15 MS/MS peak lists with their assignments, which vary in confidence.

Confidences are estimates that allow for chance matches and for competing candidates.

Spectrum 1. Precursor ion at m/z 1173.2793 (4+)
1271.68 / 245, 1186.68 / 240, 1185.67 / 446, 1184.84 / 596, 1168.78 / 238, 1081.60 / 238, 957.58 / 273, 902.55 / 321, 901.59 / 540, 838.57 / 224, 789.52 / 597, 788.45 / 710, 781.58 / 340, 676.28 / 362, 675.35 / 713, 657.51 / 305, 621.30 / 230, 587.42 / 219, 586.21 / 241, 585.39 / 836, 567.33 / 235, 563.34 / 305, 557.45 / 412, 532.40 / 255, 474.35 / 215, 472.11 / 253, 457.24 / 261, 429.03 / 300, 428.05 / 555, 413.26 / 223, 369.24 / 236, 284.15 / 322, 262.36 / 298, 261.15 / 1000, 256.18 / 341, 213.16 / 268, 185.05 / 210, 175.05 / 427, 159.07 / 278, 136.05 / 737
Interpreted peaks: nothing assigned
Rank 1: not identified

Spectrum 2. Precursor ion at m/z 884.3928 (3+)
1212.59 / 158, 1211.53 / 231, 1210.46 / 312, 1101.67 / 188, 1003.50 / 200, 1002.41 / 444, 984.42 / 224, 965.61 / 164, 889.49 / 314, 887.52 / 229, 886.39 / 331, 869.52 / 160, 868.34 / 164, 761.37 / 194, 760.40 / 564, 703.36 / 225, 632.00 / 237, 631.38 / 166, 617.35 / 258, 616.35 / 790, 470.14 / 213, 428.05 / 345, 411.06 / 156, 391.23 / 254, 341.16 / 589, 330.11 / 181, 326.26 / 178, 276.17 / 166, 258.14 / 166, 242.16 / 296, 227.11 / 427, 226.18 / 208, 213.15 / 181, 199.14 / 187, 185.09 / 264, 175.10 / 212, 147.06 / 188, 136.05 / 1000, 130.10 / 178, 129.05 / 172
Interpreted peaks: 147.06 y1 | 276.17 y2 | 391.23 y3 | 616.35 y5 | 703.36 y6 | 760.40 y7 | 889.49 y8 | 1002.41 y9 | 1101.67 y10 | 984.42 b9 | 1210.46 b11 | 129.05 y1-H2O | 130.10 y1-NH3 | 258.14 y2-H2O | 185.09 b2-H3PO4 | 242.16 b3-H3PO4 | 886.39 b9-H3PO4 | 617.35 y5 isotope | 761.37 y7 isotope | 887.52 b9-H3PO4 isotope | 1003.50 y9 isotope
Rank 1: TT(ph)GSPSDEEPEVLQVLEGSPQDEK
Assignment confidence: 0.25
Close rivals: TTGS(ph)PSDEEPEVLQVLEGSPQDEK, probability 0.25; T(ph)TGSPSDEEPEVLQVLEGSPQDEK, probability 0.25; TTGSPS(ph)DEEPEVLQVLEGSPQDEK, probability 0.20
Localization is not certain.

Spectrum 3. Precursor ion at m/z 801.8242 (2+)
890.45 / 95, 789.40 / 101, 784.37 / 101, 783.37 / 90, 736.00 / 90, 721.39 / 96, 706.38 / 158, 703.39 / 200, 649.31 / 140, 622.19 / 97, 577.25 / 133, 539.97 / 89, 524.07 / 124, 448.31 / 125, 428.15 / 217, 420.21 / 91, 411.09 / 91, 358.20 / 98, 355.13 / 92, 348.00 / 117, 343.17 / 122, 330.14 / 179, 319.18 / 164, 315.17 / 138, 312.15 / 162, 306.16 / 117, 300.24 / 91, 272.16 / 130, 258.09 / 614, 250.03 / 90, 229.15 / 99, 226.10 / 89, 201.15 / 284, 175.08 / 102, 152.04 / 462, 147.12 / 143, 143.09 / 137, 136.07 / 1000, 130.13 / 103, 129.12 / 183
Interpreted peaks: 147.12 y1 | 319.18 y3 | 448.31 y4 | 577.25 y5 | 706.38 y6 | 143.09 b2 | 258.09 b3 | 129.12 y1-H2O | 201.15 y2-NH3 | 789.40 y7-H3PO4 | 890.45 y8-H3PO4 | 343.17 a4
Rank 1: AADLEDTT(ph)EEETAK
Assignment confidence: 0.60
Close rivals: AADLEDT(ph)TEEETAK, probability 0.40
Localization is not certain.

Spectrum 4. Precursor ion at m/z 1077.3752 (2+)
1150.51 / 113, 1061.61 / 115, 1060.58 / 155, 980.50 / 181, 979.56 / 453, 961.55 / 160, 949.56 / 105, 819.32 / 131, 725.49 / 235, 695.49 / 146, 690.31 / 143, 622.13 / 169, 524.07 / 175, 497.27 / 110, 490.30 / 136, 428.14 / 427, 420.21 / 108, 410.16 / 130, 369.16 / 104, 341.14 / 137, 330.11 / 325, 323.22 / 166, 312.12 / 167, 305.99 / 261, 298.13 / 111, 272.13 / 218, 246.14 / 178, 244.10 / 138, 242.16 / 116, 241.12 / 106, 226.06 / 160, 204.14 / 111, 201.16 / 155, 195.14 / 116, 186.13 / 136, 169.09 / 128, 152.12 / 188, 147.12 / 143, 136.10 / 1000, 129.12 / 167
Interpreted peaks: nothing assigned
Rank 1: unknown

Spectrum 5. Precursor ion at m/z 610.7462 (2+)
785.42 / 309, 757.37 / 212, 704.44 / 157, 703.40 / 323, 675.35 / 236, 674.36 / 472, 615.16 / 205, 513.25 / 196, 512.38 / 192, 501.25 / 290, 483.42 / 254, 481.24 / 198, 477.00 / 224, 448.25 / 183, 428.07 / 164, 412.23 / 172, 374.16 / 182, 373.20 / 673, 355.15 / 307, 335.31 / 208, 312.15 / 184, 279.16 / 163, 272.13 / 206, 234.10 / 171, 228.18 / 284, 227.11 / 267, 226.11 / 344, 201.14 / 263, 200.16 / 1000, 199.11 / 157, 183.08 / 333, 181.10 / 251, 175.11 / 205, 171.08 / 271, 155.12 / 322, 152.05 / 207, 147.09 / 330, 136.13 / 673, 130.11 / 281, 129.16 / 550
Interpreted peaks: 147.09 y1 | 234.10 y2 | 335.31 y3 | 448.25 y4 | 674.36 y6 | 477.00 y8 2+ | 129.16 y1-H2O | 757.37 y7-H3PO4 | 171.08 b2-H3PO4
Rank 1: ST(ph)PT(ph)PELTSK
Assignment confidence: 0.70
Close rivals: S(ph)TPT(ph)PELTSK, probability 0.30
Localization is not certain.

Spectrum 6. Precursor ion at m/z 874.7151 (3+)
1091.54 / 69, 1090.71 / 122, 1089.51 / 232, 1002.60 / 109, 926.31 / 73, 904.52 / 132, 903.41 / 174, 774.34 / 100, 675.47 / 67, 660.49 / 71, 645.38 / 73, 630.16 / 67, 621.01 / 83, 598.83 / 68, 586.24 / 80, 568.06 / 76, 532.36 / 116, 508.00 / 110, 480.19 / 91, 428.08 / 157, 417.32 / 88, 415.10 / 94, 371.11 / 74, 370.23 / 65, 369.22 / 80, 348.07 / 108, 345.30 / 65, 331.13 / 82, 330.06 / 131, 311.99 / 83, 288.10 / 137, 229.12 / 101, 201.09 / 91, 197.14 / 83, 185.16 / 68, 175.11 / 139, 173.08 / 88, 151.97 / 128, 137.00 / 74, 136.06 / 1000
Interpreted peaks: nothing assigned
Rank 1: no reliable match

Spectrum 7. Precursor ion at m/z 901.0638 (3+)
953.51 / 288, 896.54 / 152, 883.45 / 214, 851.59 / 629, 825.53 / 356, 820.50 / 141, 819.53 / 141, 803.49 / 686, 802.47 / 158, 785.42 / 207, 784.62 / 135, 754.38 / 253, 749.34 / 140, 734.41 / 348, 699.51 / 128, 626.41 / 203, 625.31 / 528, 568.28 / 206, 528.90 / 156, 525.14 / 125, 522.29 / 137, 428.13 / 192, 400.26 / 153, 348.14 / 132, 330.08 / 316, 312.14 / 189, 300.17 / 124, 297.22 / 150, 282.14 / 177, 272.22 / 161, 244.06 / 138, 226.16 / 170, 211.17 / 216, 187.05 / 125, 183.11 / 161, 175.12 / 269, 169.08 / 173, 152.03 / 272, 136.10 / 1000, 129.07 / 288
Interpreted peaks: nothing assigned
Rank 1: none found

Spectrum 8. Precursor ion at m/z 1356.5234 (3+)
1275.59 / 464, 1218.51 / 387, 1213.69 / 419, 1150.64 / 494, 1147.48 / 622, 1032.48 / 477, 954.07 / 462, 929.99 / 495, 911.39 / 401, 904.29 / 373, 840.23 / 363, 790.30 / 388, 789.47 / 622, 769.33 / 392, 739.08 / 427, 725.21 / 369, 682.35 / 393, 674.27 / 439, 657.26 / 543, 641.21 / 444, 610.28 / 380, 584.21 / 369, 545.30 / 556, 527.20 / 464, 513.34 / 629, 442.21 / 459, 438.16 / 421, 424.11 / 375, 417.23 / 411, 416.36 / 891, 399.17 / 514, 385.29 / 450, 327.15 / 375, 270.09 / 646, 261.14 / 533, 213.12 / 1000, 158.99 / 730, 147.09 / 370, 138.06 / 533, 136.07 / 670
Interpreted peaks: nothing assigned
Rank 1: unassigned

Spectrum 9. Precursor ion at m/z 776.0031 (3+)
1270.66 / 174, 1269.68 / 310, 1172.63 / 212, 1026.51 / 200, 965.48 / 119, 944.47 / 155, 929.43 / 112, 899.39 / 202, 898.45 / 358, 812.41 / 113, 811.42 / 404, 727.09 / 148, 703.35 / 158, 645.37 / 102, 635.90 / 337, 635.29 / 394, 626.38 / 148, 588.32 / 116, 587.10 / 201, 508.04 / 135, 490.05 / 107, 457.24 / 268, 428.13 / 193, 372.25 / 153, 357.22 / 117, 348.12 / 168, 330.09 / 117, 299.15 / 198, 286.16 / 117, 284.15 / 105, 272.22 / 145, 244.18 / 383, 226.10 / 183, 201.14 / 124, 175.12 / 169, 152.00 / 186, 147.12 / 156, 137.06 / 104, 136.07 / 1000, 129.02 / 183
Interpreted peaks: 147.12 y1 | 244.18 y2 | 372.25 y3 | 588.32 y5 | 703.35 y6 | 944.47 y8 | 1172.63 y10 | 587.10 y10 2+ | 1269.68 y11 | 635.29 y11 2+ | 457.24 y12 3+ | 129.02 y1-H2O | 226.10 y2-H2O | 626.38 b12 2+ or y11-H2O 2+ | 1270.66 y11 isotope
Rank 1: GDSDNS(ph)SSQVPPMLQDTDKPK
Assignment confidence: 0.25
Close rivals: GDSDNSS(ph)SQVPPMLQDTDKPK, probability 0.25; GDSDNSSS(ph)QVPPMLQDTDKPK, probability 0.20; GDS(ph)DNSSSQVPPMLQDTDKPK, probability 0.20
Localization is not certain.

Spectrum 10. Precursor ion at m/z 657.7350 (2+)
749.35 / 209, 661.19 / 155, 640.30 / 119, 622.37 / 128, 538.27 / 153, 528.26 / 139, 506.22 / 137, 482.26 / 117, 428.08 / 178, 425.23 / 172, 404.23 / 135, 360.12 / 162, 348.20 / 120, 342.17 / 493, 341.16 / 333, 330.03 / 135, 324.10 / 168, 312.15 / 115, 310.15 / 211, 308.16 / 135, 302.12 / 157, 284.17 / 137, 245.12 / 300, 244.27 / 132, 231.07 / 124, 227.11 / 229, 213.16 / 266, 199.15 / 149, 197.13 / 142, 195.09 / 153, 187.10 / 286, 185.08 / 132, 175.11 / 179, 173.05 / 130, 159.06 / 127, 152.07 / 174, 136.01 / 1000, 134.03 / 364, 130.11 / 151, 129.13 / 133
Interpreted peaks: nothing assigned
Rank 1: unassigned

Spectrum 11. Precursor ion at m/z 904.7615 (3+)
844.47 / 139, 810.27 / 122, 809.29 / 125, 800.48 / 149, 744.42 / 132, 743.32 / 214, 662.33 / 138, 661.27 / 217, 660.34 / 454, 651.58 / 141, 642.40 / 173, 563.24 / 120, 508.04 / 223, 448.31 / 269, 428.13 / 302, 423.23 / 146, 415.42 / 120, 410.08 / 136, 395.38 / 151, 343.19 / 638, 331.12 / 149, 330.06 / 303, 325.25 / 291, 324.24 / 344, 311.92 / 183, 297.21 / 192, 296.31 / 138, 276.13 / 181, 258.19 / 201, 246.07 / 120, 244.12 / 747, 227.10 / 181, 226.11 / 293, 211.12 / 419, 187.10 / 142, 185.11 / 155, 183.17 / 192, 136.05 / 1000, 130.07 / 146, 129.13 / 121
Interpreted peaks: nothing assigned
Rank 1: no confident match

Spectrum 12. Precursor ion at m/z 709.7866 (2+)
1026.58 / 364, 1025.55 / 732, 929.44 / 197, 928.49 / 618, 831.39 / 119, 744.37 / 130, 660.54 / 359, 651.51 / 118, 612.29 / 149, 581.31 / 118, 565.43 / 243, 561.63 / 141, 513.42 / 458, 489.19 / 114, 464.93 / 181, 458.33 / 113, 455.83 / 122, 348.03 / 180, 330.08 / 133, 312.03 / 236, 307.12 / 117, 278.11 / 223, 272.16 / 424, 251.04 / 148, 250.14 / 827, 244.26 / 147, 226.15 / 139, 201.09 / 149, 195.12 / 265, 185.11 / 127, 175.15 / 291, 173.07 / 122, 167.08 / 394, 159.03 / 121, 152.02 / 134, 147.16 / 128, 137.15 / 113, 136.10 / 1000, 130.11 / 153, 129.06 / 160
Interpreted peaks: 175.15 y1 | 581.31 y5 | 744.37 y6 | 831.39 y7 | 928.49 y8 | 464.93 y8 2+ | 1025.55 y9 | 513.42 y9 2+ | 660.54 p-H3PO4 2+ | 136.10 imm. Y | 929.44 y8 isotope | 1026.58 y9 isotope
Rank 1: ES(ph)PPPSYTSSMR
Assignment confidence: 0.99
Close rivals: none found

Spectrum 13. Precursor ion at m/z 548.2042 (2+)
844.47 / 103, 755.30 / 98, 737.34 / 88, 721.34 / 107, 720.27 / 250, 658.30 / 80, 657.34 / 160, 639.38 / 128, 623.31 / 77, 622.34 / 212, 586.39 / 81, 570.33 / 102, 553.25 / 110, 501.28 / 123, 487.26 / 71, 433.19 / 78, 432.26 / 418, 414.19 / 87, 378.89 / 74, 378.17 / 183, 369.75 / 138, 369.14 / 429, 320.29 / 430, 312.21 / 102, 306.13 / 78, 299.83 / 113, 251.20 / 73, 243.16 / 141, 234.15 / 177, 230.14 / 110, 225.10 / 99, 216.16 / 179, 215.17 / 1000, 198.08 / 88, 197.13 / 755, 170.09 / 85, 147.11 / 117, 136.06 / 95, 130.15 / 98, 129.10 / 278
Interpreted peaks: 147.11 y1 | 234.15 y2 | 432.26 y4 | 243.16 b2 | 129.10 y1-H2O | 414.19 y4-H2O | 501.28 y5-H3PO4 | 251.20 y5-H3PO4 2+ | 755.30 y7-H3PO4 | 378.17 y7-H3PO4 2+ | 225.10 b2-H2O | 312.21 b3-H3PO4 | 215.17 a2 | 433.19 y4 isotope
Rank 1: EIS(ph)SS(ph)PTSK
Assignment confidence: 0.70
Close rivals: EISS(ph)S(ph)PTSK, probability 0.20
Localization is not certain.

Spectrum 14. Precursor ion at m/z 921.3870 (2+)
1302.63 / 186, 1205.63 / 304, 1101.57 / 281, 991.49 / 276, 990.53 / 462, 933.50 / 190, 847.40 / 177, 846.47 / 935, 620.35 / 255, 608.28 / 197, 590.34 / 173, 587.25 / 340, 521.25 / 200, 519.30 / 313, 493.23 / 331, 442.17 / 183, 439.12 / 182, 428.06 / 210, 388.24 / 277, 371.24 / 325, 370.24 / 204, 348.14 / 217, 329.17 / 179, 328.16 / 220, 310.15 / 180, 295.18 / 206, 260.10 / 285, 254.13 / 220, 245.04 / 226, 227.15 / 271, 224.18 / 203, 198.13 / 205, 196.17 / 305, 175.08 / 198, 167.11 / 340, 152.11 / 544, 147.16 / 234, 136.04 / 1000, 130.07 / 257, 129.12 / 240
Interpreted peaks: 147.16 y1 | 260.10 y2 | 388.24 y3 | 519.30 y4 | 620.35 y5 | 846.47 y7 | 933.50 y8 | 990.53 y9 | 1205.63 y11 | 1302.63 y12 | 245.04 b2 | 129.12 y1-H2O | 130.07 y1-NH3 | 370.24 y3-H2O | 371.24 y3-NH3 | 1101.57 y10-NH3 | 227.15 b2-H2O | 442.17 b5-H3PO4 | 847.40 y7 isotope | 991.49 y9 isotope
Rank 1: EDAGS(ph)PSQGSPETMQLK
Assignment confidence: 0.99
Close rivals: none found

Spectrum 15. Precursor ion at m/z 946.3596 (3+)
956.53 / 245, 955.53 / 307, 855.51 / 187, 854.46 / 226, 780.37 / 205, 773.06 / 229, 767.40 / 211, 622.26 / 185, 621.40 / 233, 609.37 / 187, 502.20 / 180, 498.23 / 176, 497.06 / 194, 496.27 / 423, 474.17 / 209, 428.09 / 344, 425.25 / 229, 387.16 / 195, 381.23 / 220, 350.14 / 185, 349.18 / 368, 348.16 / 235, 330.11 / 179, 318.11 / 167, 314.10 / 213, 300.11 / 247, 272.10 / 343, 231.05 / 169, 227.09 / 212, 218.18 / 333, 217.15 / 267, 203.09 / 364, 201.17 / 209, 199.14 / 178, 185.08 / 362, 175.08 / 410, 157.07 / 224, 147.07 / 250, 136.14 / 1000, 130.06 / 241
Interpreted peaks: nothing assigned
Rank 1: no confident match

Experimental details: Sample from Mus musculus. Data were collected on Orbitrap Fusion Lumos. Fragments were measured at unit resolution, so match them within 0.5 m/z.